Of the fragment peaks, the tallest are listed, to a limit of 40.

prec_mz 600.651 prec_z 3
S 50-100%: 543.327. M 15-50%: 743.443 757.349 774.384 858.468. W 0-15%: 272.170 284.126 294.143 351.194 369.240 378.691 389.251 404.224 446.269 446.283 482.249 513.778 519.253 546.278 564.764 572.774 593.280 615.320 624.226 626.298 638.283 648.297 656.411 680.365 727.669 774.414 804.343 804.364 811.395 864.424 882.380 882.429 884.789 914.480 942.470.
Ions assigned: 389.251 is y3, 446.269 is y4, 543.327 is y5, 272.170 is y5++, 656.411 is y6, 743.443 is y7, 858.468 is y8, 513.778 is y10++, 774.384 is b7, 942.470 is b9, 572.774 is b11++, 757.349 is b7-NH3, 378.691 is b7-H2O++, 914.480 is a9, 284.126 is int(PAD)
Peptide call: KMLGETNPADSLPGTIR (prob. 0.90)
Modified residues: none | Chemical formula: C76H130N22O26S | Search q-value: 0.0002 | Order taken from the database: K1-N7, P8-A9, T15-R17

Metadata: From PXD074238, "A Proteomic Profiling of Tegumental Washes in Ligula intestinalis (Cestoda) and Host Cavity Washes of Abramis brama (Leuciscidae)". The study characterises the host–parasite interface between Ligula intestinalis plerocercoids and their fish host, the common bream. Proteomes of tegumental washes from the parasite surface and of body cavity washes from infected and uninfected bream were compared, with each sample run in duplicate. Conditions of this sample: extract: PBS wash with protease inhibitors. The protease here was trypsin. Spectrometer: timsTOF Pro.